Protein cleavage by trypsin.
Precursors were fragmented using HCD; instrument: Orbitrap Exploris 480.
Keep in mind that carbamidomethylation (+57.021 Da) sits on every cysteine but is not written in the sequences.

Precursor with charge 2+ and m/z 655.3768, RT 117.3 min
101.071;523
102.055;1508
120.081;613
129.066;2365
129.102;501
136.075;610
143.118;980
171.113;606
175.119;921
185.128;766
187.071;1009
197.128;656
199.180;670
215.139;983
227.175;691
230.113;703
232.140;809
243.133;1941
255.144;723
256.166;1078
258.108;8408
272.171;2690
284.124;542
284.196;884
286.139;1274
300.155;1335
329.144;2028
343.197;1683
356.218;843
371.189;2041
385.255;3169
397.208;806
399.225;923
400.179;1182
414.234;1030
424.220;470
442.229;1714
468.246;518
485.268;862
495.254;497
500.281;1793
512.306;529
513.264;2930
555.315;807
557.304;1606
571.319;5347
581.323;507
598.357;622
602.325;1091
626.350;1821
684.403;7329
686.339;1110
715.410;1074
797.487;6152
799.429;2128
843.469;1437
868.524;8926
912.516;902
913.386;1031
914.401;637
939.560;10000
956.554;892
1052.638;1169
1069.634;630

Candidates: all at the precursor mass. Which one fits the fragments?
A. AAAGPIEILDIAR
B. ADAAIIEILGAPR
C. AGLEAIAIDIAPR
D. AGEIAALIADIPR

D. Series b and y, matched ions: 1 for A, 9 for B, 11 for C and 16 for D.

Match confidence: firm
What each peak is: 101.071 -> a2 | 102.055 -> imm E | 129.066 -> b2 | 175.119 -> y1 | 185.128 -> int(IA) | 187.071 -> int(GE) | 199.180 -> int(LI-CO) | 215.139 -> int(EI-CO) | 227.175 -> int(LI) | 230.113 -> a3 | 243.133 -> int(EI) | 255.144 -> y2-NH3 | 256.166 -> int(IAA) | 258.108 -> b3 | 272.171 -> y2 | 300.155 -> int(GEI) | 343.197 -> a4 | 371.189 -> b4 | 385.255 -> y3 | 397.208 -> int(ADIP) | 414.234 -> a5 | 424.220 -> b5-H2O | 442.229 -> b5 | 485.268 -> a6 | 495.254 -> b6-H2O | 500.281 -> y4 | 513.264 -> b6 | 571.319 -> y5 | 598.357 -> a7 | 626.350 -> b7 | 684.403 -> y6 | 797.487 -> y7 | 868.524 -> y8 | 939.560 -> y9 | 1052.638 -> y10